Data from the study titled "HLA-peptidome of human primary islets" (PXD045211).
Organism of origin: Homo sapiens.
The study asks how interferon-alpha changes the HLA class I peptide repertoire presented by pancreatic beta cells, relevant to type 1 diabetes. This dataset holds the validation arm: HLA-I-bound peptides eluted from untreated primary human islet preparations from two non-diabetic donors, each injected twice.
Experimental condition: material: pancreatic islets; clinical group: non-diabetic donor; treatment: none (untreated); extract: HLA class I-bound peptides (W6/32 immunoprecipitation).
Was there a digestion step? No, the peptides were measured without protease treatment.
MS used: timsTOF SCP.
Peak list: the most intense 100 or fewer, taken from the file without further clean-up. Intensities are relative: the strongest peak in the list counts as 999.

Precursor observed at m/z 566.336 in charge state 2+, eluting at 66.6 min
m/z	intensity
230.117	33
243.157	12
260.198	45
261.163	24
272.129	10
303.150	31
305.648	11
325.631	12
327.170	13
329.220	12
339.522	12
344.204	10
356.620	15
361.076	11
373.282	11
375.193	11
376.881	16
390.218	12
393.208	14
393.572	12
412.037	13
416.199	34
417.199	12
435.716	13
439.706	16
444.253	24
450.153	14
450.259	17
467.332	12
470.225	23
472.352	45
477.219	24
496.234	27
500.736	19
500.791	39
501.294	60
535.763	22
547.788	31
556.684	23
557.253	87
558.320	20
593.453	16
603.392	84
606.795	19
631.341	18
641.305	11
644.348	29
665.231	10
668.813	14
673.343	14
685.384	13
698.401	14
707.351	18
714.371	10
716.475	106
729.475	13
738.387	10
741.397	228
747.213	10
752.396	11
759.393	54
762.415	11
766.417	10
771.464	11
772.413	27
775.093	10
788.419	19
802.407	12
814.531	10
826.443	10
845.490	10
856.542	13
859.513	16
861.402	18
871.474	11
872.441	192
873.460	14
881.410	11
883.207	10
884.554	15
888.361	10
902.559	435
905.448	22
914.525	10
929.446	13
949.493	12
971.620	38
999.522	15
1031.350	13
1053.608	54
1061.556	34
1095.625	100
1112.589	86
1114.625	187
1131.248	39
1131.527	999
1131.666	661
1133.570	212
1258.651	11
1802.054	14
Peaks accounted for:
230.117 b2
260.198 y2
344.204 int(LMV)
373.282 y3
416.199 b3
417.199 b3 M+1
472.352 y4
500.791 b8^2+
603.392 y5
716.475 y6
741.397 b6-H2O
759.393 b6
902.559 y7
1131.666 precursor
Best hit: TQWLMVLKI - firm
Calculated mass: 1130.6522 Da
Backbone bonds with an ion: 7 of 8
Neutral mass: 1130.657 Da